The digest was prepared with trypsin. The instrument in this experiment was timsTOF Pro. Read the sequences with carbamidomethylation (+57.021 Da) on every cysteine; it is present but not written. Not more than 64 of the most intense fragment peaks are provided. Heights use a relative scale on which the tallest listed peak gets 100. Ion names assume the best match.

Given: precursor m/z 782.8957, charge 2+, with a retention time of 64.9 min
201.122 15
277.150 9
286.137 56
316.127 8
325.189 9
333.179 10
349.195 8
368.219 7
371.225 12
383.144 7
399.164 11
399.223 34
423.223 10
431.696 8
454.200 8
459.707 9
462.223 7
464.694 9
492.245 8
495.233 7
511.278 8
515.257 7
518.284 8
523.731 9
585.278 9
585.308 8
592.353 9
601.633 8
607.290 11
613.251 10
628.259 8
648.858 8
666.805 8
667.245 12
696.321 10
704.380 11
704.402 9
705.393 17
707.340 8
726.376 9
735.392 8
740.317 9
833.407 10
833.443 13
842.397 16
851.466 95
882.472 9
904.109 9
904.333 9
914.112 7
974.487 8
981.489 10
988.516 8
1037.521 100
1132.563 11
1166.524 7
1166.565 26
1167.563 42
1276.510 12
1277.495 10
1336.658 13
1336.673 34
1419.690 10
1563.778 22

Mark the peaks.
704.40 (y6+), 851.47 (y7+ +F), 1037.52 (y9+ +GE), 1166.57 (y10+ +E), 1336.67 (y12+ +GI), 286.14 (b3+ +DLG), 399.22 (b4+ +I), 585.28 (b6+ +EG), 371.23 (y3-NH3+), 833.44 (y7-H2O+), 696.32 (b7-H2O+), 201.12 (a2+)

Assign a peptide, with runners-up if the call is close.
#1 DLGIEGEFNTTQIK (prob. 99%)

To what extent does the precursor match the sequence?
The theoretical value, m/z 782.8963, yields a relative error of -0.8 ppm.

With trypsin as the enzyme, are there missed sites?
No site was missed.

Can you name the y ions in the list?
y6, y7, y9, y10 and y12.